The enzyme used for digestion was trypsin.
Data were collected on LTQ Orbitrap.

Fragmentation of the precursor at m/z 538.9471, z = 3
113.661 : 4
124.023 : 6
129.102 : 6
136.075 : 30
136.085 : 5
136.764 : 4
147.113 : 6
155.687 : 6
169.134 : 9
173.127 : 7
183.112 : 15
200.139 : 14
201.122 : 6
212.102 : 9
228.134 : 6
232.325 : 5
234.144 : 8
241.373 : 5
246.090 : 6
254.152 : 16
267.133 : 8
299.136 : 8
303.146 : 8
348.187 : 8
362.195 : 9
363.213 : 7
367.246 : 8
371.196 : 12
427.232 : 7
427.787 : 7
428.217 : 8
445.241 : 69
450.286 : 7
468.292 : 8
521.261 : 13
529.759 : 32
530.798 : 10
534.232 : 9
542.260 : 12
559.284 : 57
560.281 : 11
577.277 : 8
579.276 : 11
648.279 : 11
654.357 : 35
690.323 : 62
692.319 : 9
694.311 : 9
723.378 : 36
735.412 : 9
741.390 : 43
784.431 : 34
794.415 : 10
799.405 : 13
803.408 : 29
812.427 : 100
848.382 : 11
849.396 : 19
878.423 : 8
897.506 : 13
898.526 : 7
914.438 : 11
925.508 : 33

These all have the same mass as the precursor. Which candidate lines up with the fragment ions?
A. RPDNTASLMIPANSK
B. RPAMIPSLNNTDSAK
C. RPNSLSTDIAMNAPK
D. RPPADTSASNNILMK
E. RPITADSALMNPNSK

Option E.

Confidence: secure
What each peak is:
- y1-H2O, 129.102
- y1, 147.113
- int. NP, 212.102
- y2, 234.144
- int. MN, 246.090
- int. PNS, 299.136
- y3, 348.187
- b7-H2O 2+, 362.195
- b3, 367.246
- b7 2+, 371.196
- y4-H2O, 427.232
- y4-NH3, 428.217
- y4, 445.241
- b4-H2O, 450.286
- b4, 468.292
- y5-NH3, 542.260
- y5, 559.284
- b6, 654.357
- y6, 690.323
- b7-H2O, 723.378
- b7, 741.390
- a8, 784.431
- b8-H2O, 794.415
- y7, 803.408
- b8, 812.427
- b9, 925.508